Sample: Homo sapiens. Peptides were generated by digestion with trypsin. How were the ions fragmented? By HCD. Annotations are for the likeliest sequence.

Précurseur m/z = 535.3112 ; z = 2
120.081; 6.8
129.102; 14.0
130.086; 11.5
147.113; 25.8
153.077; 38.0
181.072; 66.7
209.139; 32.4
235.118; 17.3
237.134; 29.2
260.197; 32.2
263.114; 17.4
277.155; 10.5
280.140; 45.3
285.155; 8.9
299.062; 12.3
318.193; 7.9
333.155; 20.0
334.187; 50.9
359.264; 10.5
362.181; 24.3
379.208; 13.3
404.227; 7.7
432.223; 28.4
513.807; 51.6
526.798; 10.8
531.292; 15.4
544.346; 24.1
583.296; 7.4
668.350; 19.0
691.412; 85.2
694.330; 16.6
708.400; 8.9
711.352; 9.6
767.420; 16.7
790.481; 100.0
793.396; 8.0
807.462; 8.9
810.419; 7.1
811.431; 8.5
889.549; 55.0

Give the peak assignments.
y1+	147.113
y2+	260.197
y3+	359.264
y5+	544.346
y6+	691.412
y7+	790.481
y8+	889.549
b1+	181.072
b2+	280.140
b3+	379.208
b5+	583.296
b6+	711.352
b7+	810.419
y1-H2O+	129.102
y1-NH3+	130.086
b6-NH3+	694.330
b7-NH3+	793.396
a1+	153.077
parent-NH3++	526.798
int. GQV	285.155
int. FGQ	333.155
int. VFGQ	432.223
immonium F	120.081

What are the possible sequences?
(+43.01)-HVVFGQVIK
Conf.: 99%
Also possible: none in contention

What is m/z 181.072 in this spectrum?
m/z 181.072: b1+, the first residue (H), charge 1+.